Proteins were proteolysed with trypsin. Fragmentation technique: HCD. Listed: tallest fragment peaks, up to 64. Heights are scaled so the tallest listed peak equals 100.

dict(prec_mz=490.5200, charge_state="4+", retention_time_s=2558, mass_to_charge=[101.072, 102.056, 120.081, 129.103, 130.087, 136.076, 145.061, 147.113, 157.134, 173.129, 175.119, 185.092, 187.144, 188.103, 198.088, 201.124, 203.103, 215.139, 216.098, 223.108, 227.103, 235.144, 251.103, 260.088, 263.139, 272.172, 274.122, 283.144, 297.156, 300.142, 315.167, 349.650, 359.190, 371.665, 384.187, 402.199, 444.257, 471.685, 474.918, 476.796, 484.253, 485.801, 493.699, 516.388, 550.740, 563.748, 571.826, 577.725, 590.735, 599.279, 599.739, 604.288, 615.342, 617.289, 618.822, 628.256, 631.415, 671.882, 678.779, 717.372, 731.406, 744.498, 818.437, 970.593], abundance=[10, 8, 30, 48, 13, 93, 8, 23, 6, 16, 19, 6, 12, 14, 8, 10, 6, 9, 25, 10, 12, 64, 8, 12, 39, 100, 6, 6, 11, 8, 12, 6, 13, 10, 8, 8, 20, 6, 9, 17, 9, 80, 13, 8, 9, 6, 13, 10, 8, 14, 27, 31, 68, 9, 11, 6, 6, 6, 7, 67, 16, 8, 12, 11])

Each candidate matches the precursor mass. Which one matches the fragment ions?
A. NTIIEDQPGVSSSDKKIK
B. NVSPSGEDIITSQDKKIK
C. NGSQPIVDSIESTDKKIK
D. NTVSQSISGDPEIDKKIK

D. b and y ions matched: 4 for A, 3 for B, 3 for C and 13 for D.

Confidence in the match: 0.90
Fragment assignments: Imm-Q (101.072), Imm-E (102.056), y1-H2O (129.103), y1-NH3 (130.087), y1 (147.113), a2 (188.103), b2-H2O (198.088), b2 (216.098), internal SGD (260.088), b3-H2O (297.156), b3 (315.167), b4-H2O (384.187), b4 (402.199), y8-H2O++ (476.796), y8++ (485.801), y4 (516.388), y10++ (571.826), b6-H2O (599.279), y11++ (615.342), b6 (617.289), y5 (631.415), y12++ (671.882), y6 (744.498), y8 (970.593)